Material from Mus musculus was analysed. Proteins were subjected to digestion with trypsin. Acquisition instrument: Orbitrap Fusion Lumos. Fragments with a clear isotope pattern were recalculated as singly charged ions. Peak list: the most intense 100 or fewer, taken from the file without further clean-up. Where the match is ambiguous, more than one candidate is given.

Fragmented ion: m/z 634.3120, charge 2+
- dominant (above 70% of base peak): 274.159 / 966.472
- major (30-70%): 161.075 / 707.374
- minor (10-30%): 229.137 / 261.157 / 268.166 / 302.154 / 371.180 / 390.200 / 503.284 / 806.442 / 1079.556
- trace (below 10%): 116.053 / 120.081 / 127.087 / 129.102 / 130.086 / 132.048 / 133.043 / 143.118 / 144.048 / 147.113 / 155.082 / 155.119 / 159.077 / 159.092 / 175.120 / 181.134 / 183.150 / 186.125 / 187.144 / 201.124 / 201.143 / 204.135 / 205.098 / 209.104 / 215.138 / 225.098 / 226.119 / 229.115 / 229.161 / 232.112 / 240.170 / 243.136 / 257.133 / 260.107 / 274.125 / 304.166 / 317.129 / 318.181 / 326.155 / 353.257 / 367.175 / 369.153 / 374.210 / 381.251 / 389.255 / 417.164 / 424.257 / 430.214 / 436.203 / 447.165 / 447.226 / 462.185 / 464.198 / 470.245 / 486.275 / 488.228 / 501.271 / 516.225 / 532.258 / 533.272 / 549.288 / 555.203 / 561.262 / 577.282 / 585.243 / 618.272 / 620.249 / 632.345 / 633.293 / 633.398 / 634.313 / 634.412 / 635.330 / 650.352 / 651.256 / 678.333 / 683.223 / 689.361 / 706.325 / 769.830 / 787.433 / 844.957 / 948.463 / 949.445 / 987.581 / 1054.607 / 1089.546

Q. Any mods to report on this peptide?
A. No, there is none to report.

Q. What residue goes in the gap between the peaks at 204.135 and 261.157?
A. The observed gap, 57.022, agrees with the residue mass of glycine (G), 57.021.

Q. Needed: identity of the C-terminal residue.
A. Lysine (K)

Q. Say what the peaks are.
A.
m/z 147.113: y(1)
m/z 204.135: y(2)
m/z 261.157: y(3)
m/z 390.200: y(4)
m/z 503.284: y(5)
m/z 650.352: y(6)
m/z 707.374: y(7)
m/z 806.442: y(8)
m/z 462.185: b(4)
m/z 618.272: b(6)
m/z 129.102: y(1)-H2O
m/z 130.086: y(1)-NH3
m/z 186.125: y(2)-H2O
m/z 632.345: y(6)-H2O
m/z 689.361: y(7)-H2O
m/z 634.313: p^2+
m/z 260.107: int. CVG
m/z 304.166: int. VGF
m/z 318.181: int. GFL
m/z 447.226: int. GFLE
m/z 120.081: immonium F

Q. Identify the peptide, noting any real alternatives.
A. NMICVGFLEGGK [almost certain]

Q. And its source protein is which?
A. Anionic trypsin-2 (Prss2, P07146), residues 182 to 193; the same sequence is also encoded elsewhere (other genes: 5).

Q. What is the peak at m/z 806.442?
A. That's y(8) at m/z 806.442, in other words the last 8 residues (VGFLEGGK), charge 1+.

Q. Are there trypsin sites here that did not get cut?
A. It has none.

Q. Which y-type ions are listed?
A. y1, y2, y3, y4, y5, y6, y7 and y8.